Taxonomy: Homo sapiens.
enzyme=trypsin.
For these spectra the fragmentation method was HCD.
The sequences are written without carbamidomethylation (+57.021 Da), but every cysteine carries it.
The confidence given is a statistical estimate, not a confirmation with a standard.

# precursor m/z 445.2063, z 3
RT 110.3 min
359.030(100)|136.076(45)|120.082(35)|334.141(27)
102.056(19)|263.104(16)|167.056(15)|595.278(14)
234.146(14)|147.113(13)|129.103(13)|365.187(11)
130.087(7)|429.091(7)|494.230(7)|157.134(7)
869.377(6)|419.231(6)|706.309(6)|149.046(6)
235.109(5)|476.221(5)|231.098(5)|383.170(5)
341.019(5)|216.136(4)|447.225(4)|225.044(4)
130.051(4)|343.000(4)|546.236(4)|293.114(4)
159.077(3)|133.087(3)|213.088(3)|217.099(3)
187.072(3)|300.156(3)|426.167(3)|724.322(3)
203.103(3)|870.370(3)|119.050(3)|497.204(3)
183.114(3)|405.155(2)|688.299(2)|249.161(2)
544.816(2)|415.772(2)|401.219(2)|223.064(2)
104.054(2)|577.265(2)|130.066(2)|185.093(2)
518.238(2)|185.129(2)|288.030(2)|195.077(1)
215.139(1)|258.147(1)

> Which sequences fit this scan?
FDAIYETEMSK
Confidence in the match: near certain, 99%
Other possibilities: none close

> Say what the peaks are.
| m/z | ion |
|---|---|
| 102.056 | E immonium |
| 104.054 | M immonium |
| 120.082 | F immonium |
| 129.103 | y1-H2O+ |
| 130.087 | y1-NH3+ |
| 136.076 | Y immonium |
| 147.113 | y1+ |
| 157.134 | internal AI-CO |
| 159.077 | internal DA-CO |
| 185.129 | internal AI |
| 187.072 | internal DA |
| 203.103 | internal ET-CO |
| 213.088 | internal ET-H2O |
| 216.136 | y2-H2O+ |
| 231.098 | internal ET |
| 234.146 | y2+ |
| 235.109 | a2+ |
| 263.104 | b2+ |
| 293.114 | internal YE |
| 300.156 | internal DAI |
| 334.141 | b3+ |
| 365.187 | y3+ |
| 419.231 | a4+ |
| 447.225 | b4+ |
| 476.221 | y4-H2O+ |
| 494.230 | y4+ |
| 577.265 | y5-H2O+ |
| 595.278 | y5+ |
| 706.309 | y6-H2O+ |
| 724.322 | y6+ |
| 869.377 | y7-H2O+ |

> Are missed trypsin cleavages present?
None.

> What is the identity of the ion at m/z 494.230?
m/z 494.230: y4+, the last 4 residues (EMSK), charge 1+.